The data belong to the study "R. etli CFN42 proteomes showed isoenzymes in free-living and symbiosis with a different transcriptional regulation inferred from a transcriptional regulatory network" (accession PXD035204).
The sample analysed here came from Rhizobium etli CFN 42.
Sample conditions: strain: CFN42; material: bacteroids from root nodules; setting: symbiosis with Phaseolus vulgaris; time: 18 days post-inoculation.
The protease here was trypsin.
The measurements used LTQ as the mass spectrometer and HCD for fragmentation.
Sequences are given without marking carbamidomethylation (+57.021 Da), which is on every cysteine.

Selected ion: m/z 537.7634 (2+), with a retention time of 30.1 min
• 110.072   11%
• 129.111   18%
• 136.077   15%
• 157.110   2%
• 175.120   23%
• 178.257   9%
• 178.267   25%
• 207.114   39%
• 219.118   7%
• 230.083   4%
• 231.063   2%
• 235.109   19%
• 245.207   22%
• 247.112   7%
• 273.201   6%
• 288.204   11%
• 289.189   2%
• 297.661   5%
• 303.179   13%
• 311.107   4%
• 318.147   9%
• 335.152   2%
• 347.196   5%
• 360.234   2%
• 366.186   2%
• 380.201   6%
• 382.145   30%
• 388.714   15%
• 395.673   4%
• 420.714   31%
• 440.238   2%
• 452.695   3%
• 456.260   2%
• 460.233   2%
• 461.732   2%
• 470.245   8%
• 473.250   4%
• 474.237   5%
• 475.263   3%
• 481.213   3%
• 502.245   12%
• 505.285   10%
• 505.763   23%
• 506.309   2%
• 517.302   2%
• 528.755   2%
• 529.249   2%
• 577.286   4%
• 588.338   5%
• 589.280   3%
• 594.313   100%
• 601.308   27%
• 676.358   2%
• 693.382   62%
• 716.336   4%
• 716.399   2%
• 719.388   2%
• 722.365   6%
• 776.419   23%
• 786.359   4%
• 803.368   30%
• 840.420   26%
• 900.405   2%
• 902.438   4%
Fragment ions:
110.072 immonium H
136.077 immonium Y
157.110 y_1-H2O+
175.120 y_1+
207.114 a_2+
219.118 int. M[Oxidation]V-CO
235.109 b_2+
247.112 int. M[Oxidation]V
297.661 y_5++
303.179 y_2+
311.107 int. YM[Oxidation]
318.147 b_3-CH4SO+
347.196 y_6++
382.145 b_3+
388.714 y_7-CH4SO++
420.714 y_7++
440.238 y_3+
470.245 y_8-CH4SO++
474.237 b_5-CH4SO+
481.213 b_4+
502.245 y_8++
505.763 p-CH4SO++
528.755 p-H2O++
529.249 p-NH3++
577.286 y_5-NH3+
594.313 y_5+
676.358 y_6-NH3+
693.382 y_6+
776.419 y_7-CH4SO+
840.420 y_7+
900.405 b_8+
Interpretation: AYM[Oxidation]VGPHQR (firm)
Modifications: oxidation on M3 | Formula: C46H71N15O13S | Species: Rhizobium etli | Order not shown by the fragments: G5-P6